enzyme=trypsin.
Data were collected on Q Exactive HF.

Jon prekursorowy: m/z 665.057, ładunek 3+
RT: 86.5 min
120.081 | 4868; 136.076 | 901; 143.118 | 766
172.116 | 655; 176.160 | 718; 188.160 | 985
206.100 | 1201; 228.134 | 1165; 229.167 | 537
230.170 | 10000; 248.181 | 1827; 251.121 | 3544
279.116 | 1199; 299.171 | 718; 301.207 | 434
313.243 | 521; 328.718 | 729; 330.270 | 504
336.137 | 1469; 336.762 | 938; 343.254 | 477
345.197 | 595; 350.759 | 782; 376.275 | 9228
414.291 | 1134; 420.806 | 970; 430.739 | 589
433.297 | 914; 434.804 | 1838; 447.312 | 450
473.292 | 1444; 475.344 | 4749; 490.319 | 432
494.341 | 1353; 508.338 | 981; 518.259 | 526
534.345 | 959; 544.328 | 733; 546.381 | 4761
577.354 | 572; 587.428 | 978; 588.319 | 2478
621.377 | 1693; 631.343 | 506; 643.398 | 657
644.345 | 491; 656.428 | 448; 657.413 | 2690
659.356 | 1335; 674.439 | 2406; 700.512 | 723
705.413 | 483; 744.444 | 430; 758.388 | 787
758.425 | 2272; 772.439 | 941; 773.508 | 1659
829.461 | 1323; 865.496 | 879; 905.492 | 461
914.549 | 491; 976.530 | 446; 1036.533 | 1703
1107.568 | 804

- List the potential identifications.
  MFGIDK[TMT6plex]DAIVQAVK[TMT6plex]
Assignment confidence: very strong, 99%

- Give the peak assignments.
  Imm-F 120.08; int VQ 228.13; cleaved tag 230.17; a2 251.12; b2 279.12; int VQA 299.17; b3 336.14; y1 376.28; int DK[TMT6plex] 473.29; y2 475.34; int K[TMT6plex]DA 544.33; y3 546.38; int DK[TMT6plex]D 588.32; y13^3+ 621.38; int GIDK[TMT6plex] 643.40; y4-18 656.43; y4-17 657.41; int DK[TMT6plex]DA 659.36; y4 674.44; y5 773.51; b7 1036.53; b8 1107.57